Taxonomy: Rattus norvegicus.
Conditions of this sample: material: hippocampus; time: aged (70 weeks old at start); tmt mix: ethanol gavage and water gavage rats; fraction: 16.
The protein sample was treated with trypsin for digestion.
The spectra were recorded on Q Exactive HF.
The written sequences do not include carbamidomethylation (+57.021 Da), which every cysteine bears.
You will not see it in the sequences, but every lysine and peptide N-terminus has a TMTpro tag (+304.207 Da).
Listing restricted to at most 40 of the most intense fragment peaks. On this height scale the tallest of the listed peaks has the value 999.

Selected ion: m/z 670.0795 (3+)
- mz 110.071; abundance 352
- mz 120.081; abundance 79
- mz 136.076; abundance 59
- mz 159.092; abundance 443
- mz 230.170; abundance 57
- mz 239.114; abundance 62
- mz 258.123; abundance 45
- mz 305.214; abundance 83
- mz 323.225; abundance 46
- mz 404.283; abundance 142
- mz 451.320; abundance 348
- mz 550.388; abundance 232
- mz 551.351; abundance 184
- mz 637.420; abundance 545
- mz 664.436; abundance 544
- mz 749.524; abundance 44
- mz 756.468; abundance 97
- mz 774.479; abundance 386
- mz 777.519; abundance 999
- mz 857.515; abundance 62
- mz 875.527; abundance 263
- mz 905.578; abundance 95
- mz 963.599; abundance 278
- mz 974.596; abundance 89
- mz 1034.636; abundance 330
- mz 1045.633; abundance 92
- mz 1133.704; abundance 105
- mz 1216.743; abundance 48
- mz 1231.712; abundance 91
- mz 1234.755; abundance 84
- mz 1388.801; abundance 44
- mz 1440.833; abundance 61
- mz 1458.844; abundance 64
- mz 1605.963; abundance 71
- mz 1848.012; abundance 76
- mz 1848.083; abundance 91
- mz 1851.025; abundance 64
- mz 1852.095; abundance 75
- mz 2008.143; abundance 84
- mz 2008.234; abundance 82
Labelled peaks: y_1+ +K at 451.320, y_2+ +V at 550.388, y_3+ +S at 637.420, y_4+ +H at 774.479, y_5+ +T at 875.527, y_6+ +V at 974.596, y_7+ +A at 1045.633, y_8+ +W at 1231.712, b_1+ +V at 404.283, b_2+ +F at 551.351, b_3+ +L at 664.436, b_4+ +I at 777.519, b_5+ +W at 963.599, b_6+ +A at 1034.636, b_7+ +V at 1133.704, b_8+ +T at 1234.755, b_10+ +HS at 1458.844, y_4-H2O+ at 756.468, y_5-H2O+ at 857.515, b_8-H2O+ at 1216.743, b_10-H2O+ at 1440.833, a_4+ at 749.524, precursor+ at 2008.234, internal TH at 239.114, internal WA at 258.123, imm H at 110.071, imm F at 120.081, imm W at 159.092, cleaved tag at 305.214
Sequences that fit:
* VFLIWAVTHSVK, probability 0.99
Modifications: only the fixed ones | Elemental formula: C85[13C]14H156N18[15N]4O21 | Precursor mass error: +0.0 ppm | Share of listed intensity explained: 89% | Bonds covered: 11 of 11 | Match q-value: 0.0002 | Observed mass: 2007.217 Da | Order taken from the database: none